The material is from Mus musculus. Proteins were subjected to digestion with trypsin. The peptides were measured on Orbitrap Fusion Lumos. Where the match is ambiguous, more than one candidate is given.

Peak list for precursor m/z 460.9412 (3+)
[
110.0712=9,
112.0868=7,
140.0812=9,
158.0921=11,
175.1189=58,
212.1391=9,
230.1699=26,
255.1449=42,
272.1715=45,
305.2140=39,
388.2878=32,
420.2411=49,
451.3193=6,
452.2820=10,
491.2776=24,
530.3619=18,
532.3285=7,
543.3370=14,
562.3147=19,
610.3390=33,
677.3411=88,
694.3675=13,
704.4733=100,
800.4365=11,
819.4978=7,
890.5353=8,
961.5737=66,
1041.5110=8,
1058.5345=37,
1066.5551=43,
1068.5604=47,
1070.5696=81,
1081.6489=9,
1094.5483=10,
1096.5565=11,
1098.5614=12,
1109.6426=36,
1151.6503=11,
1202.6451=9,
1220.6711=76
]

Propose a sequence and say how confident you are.
[TMTpro]-DAADK[TMTpro]PR - high

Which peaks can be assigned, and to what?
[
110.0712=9 none,
112.0868=7 Imm-R-NH3,
140.0812=9 none,
158.0921=11 y1-NH3,
175.1189=58 y1,
212.1391=9 none,
230.1699=26 none,
255.1449=42 y2-NH3,
272.1715=45 y2,
305.2140=39 cleaved tag,
388.2878=32 none,
420.2411=49 b1,
451.3193=6 none,
452.2820=10 none,
491.2776=24 b2,
530.3619=18 internal-K[TMTpro]P,
532.3285=7 none,
543.3370=14 none,
562.3147=19 b3,
610.3390=33 none,
677.3411=88 b4,
694.3675=13 none,
704.4733=100 y3,
800.4365=11 none,
819.4978=7 y4,
890.5353=8 y5,
961.5737=66 y6,
1041.5110=8 none,
1058.5345=37 none,
1066.5551=43 none,
1068.5604=47 none,
1070.5696=81 none,
1081.6489=9 a5,
1094.5483=10 none,
1096.5565=11 none,
1098.5614=12 none,
1109.6426=36 b5,
1151.6503=11 none,
1202.6451=9 none,
1220.6711=76 none
]

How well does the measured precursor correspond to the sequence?
Calculation gives m/z 460.9412, hence an error of 0.0 ppm.

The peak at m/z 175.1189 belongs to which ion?
m/z 175.1189 = y1; the last residue (R), charge 1+.

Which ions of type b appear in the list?
b1, b2, b3, b4 and b5.

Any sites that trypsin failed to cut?
There are none.